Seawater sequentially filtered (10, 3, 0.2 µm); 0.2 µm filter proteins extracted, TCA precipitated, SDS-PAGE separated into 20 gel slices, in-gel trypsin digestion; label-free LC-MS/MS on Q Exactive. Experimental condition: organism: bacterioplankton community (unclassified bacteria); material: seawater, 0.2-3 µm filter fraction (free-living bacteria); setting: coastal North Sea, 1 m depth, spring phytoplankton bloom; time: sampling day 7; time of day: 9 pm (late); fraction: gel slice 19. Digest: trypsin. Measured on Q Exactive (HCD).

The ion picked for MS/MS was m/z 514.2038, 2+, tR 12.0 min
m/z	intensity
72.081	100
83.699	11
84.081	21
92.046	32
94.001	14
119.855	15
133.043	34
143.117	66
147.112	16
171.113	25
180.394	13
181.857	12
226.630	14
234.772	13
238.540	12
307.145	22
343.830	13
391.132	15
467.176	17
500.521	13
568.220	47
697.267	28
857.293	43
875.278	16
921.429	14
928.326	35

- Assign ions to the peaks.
  - y1 +K, 147.11
- y2 +C[Carbamidomethyl], 307.15
- y3 +C[Carbamidomethyl], 467.18
- y4 +T, 568.22
- y5 +E, 697.27
- y6 +C[Carbamidomethyl], 857.29
- y7 +A, 928.33
- b2 +VA, 171.11
- a2, 143.12
- imm(V), 72.08
- imm(K-NH3), 84.08
- imm(C(cam)), 133.04

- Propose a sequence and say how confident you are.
  VAC[Carbamidomethyl]ETC[Carbamidomethyl]C[Carbamidomethyl]K (0.99)